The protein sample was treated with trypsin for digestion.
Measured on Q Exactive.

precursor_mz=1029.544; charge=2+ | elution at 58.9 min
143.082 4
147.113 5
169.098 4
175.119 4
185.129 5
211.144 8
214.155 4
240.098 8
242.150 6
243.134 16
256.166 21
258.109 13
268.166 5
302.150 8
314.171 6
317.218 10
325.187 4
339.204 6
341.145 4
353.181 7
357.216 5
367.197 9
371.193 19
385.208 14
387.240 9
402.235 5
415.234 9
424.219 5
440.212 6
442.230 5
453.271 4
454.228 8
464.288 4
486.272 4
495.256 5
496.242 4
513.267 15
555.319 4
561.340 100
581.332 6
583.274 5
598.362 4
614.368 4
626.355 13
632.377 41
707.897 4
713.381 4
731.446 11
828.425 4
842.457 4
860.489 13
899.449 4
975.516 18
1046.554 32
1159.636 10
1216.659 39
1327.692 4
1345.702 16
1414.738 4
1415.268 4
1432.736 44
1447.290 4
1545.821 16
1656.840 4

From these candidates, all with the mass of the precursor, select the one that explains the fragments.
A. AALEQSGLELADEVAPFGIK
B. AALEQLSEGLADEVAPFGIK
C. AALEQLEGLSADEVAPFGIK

Select B (AALEQLSEGLADEVAPFGIK).

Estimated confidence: 0.99
Annotation:
143.08: b2
147.11: y1
169.10: internal AP
185.13: internal AL
214.16: internal QL-CO
240.10: internal EQ-H2O
242.15: internal QL
243.13: internal LE
256.17: b3
258.11: internal EQ
268.17: internal VAP
302.15: internal PFG
314.17: internal ALE
317.22: y3
353.18: internal LEQ-H2O
357.22: a4
367.20: b4-H2O
371.19: internal LEQ
385.21: b4
415.23: internal VAPF
442.23: internal ALEQ
464.29: y4
495.26: b5-H2O
496.24: b5-NH3
513.27: b5
561.34: y5
626.36: b6
632.38: y6
713.38: b7
731.45: y7
860.49: y8
899.45: b9
975.52: y9
1046.55: y10
1159.64: y11
1216.66: y12
1327.69: y13-H2O
1345.70: y13
1432.74: y14
1545.82: y15
1656.84: y16-NH3